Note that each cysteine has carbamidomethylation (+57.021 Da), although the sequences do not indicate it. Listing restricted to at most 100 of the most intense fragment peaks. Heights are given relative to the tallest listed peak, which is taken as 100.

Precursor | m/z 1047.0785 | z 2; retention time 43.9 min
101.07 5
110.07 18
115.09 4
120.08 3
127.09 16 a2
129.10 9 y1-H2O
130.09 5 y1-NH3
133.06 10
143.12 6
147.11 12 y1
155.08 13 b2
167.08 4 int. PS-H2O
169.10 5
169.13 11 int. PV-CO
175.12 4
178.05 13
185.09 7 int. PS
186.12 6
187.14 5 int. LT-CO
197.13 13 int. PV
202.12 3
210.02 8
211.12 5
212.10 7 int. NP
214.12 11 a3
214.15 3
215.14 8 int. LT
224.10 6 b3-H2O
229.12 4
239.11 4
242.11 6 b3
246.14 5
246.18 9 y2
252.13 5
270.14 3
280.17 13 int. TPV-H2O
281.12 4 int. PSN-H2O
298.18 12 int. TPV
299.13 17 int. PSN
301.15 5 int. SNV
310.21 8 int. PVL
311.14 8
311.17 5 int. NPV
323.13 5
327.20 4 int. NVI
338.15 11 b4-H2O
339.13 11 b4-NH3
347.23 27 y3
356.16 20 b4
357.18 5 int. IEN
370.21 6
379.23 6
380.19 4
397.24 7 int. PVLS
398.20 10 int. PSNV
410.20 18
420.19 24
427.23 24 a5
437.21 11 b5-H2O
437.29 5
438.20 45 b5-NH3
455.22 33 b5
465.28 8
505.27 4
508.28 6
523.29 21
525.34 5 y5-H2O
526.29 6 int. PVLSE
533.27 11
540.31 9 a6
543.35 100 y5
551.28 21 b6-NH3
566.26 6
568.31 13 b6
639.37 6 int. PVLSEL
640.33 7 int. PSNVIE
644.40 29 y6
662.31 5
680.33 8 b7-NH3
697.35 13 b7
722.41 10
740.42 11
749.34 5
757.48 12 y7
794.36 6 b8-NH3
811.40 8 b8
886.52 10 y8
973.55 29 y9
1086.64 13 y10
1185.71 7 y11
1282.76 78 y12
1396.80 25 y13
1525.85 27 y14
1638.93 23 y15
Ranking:
- GPSNVIENPVLSELTPVTVK (confident, 99%)
Modifications: none; Molecular formula: C93H157N23O31; Precursor mass error: +0.4 ppm; Explained intensity: 76%; Bond coverage: 17 of 19

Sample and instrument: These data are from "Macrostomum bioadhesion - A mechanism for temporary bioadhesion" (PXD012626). Sample species: Macrostomum lignano. The sample: strain: DV1; material: adhesive footprints. Proteins were cut into peptides with trypsin. The fragmentation method was HCD, and the measurements were made on Q Exactive.